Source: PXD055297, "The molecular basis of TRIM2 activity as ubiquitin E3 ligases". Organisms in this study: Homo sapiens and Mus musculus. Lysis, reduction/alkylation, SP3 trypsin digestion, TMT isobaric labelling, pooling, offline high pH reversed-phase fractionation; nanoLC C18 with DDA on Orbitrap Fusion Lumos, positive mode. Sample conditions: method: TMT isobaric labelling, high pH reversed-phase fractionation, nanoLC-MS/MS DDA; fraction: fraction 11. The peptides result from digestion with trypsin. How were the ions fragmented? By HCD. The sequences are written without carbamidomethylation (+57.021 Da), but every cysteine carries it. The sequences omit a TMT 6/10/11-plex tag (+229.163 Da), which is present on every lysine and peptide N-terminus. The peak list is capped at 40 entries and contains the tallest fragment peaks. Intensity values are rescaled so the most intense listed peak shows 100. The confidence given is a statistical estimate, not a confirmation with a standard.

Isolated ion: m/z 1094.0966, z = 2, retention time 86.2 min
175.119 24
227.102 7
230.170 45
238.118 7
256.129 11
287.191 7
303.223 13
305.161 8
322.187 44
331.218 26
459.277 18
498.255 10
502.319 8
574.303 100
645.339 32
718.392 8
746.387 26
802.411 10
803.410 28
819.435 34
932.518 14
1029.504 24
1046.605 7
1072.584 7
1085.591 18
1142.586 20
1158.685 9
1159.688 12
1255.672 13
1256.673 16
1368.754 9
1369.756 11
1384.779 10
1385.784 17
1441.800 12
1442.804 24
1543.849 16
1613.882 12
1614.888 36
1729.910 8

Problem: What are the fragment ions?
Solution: [(175.119, "y1"), (227.102, "int(PE)"), (230.170, "tag ion"), (238.118, "int(TGP-H2O)"), (256.129, "int(TGP)"), (303.223, "a1"), (305.161, "y2-NH3"), (322.187, "y2"), (331.218, "b1"), (459.277, "b2"), (498.255, "int(PASIE)"), (574.303, "b3"), (645.339, "b4"), (718.392, "a5"), (746.387, "b5"), (802.411, "y7-NH3"), (803.410, "b6"), (819.435, "y7"), (932.518, "y8"), (1029.504, "b8"), (1085.591, "precursor-NH3²⁺"), (1142.586, "b9"), (1158.685, "y10"), (1159.688, "y10 iso1"), (1255.672, "b10"), (1256.673, "b10 iso1"), (1368.754, "b11"), (1369.756, "b11 iso1"), (1384.779, "y12"), (1441.800, "y13"), (1613.882, "y15")]

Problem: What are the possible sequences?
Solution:
1. TQDATGPELILPASIEFR (confidence 0.99)

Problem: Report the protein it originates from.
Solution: Afadin (Afdn, Q9QZQ1, Mus musculus), residues 591 to 608.

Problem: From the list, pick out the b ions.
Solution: b1, b2, b3, b4, b5, b6, b8, b9, b10 and b11.